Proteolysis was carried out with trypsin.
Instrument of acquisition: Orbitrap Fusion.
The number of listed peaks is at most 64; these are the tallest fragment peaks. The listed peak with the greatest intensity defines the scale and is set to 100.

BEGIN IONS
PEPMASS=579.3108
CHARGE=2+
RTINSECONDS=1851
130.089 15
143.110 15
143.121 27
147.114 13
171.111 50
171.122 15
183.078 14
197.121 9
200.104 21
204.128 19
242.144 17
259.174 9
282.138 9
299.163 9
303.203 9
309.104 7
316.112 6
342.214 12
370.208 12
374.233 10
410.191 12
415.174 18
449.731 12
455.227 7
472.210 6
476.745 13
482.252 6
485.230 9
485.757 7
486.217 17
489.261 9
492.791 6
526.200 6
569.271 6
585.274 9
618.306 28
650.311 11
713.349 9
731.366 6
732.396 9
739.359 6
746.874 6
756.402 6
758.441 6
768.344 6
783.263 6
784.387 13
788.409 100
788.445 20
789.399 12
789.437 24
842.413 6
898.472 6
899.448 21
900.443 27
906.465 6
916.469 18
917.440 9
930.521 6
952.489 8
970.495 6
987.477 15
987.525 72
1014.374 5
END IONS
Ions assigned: y1 (147.114), b2 (171.111), int. AQ (200.104), b3 (242.144), y3 (303.203), int. EDA (316.112), a4 (342.214), b4 (370.208), y4 (374.233), y9-H2O++ (449.731), y5 (489.261), y6 (618.306), b8 (784.387), y8 (788.409), y9-H2O (898.472), y9-NH3 (899.448), y9 (916.469), y10-NH3 (970.495), y10 (987.525)
Peptide: AVAQGIEDAVGK
ID confidence: confident, 99%
Mods: none | Chemical formula: C49H84N14O18 | Calculated monoisotopic mass: 1156.6088 Da | Share of listed intensity explained: 48% | Cleavages seen: 8 of 11 | Precursor neutral mass: 1156.607 Da | Residues whose order the peaks leave open: A1-V2, G5-I6, V10-G11